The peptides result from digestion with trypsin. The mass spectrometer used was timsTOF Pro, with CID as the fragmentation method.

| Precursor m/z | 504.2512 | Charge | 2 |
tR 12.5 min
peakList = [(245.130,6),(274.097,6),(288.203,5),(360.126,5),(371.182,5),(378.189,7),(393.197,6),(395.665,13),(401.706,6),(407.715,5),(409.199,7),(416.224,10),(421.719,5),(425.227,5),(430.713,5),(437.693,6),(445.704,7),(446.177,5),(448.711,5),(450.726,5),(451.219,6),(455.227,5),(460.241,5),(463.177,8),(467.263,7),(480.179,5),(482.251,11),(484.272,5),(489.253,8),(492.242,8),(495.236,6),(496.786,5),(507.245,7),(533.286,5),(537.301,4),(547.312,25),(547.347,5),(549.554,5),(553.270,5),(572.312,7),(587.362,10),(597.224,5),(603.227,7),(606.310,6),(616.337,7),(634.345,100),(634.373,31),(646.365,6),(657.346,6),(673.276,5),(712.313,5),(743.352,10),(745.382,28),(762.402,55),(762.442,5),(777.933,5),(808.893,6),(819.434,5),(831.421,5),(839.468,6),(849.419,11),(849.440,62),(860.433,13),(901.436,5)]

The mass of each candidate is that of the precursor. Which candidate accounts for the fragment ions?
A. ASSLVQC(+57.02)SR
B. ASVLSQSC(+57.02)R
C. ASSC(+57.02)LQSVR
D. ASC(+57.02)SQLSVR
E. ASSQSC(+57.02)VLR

E
Matched b and y ions per candidate: 2 for A, 1 for B, 2 for C, 1 for D and 5 for E.

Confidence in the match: firm, 99%
Annotated peaks: y2 (288.203) | y4 (547.312) | y5 (634.345) | y6 (762.402) | y7 (849.419) | y7(2+) (425.227) | y5-H2O (616.337) | y6-NH3 (745.382) | y7-H2O (831.421) | y7-H2O(2+) (416.224) | b6-H2O (603.227) | p-H2O(2+) (495.236)